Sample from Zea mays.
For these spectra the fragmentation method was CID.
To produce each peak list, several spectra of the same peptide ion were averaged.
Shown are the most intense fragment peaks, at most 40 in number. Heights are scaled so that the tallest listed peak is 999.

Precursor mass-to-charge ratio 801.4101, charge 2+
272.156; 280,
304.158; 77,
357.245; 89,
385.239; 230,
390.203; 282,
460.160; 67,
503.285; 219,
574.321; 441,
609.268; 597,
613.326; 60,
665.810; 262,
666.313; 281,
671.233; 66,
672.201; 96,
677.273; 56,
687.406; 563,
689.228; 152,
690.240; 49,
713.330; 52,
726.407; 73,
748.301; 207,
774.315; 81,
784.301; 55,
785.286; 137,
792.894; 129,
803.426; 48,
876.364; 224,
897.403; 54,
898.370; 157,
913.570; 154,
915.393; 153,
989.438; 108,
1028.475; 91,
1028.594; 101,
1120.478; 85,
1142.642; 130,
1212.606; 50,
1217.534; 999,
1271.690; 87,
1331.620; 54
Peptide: NSEENDLILAISQR (confidence 99%)
PTMs: none
Chemical formula: C66H112N20O26
Intensity explained: 51%
Cleavages seen: 8 of 13
Stretches of unproven order: N1-E3, S12-R14
Ions assigned:
390.203: y3
503.285: y4
574.321: y5
687.406: y6
913.570: y8
1028.594: y9
1142.642: y10
1271.690: y11
460.160: b4
689.228: b6
915.393: b8
1028.475: b9
1212.606: b11
672.201: b6-NH3
784.301: b7-H2O
785.286: b7-NH3
898.370: b8-NH3
792.894: p-NH3^2
272.156: internal AIS
385.239: internal LAIS
690.240: b6 13C